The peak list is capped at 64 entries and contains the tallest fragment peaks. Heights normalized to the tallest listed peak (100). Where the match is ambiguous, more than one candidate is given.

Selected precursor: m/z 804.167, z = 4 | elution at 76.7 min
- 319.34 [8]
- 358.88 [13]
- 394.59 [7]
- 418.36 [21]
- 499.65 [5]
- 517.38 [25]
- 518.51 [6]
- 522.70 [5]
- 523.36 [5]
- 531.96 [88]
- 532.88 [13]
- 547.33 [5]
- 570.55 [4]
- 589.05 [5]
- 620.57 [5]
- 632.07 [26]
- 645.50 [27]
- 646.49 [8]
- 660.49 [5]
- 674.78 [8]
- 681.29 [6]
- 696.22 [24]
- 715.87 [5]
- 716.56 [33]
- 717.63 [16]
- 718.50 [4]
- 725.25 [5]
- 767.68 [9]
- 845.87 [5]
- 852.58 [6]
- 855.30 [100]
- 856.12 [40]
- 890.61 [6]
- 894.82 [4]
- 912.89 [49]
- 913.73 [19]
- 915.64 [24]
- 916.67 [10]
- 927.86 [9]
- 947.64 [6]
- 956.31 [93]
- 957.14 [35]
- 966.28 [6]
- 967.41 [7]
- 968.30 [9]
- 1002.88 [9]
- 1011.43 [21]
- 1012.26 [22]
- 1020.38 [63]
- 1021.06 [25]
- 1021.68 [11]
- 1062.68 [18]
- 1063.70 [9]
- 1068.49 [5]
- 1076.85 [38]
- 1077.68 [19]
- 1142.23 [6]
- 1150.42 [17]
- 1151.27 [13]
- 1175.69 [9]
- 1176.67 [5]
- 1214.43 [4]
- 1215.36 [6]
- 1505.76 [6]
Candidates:
1. (+304.21)-LVQAAQM(+15.99)LQSDPYSVPARDYLIDGSR: 0.99
Calculated monoisotopic mass: 3212.6443 Da | Matched intensity: 62% | Backbone bonds with an ion: 14 of 25 | Source protein: Vinculin (Vcl, P85972) | Residues: 88-113 | Order not fixed by the main ion series: P12-Y20, I22-D23, G24-R26
Fragment ions:
- y15²⁺, 855.30
- y17²⁺, 956.31
- b7²⁺ or y14-H2O³⁺, 531.96
- y18²⁺, 1020.38
- y16²⁺, 912.89
- y19²⁺, 1076.85
- b4, 716.56
- b3, 645.50
- b2, 517.38
- b6, 915.64
- b1, 418.36
- b7, 1062.68
- y20²⁺, 1150.42
- b4 isotope, 717.63
- b4²⁺, 358.88
- b6 isotope, 916.67
- b8, 1175.69
- b7 isotope, 1063.70
- b3 isotope, 646.49
- y3, 319.34
- b2 isotope, 518.51
- b11, 1505.76
- y5, 547.33
- b8 isotope, 1176.67
- y6, 660.49
- y21²⁺, 1214.43

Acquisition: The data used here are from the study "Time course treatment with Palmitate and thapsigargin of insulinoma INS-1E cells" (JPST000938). The sample was obtained from Rattus rattus. Proteins were subjected to digestion with trypsin. Mass spectrometer LTQ Orbitrap Velos, fragmentation CID. Fragments were measured at unit resolution, so match them within 0.5 m/z.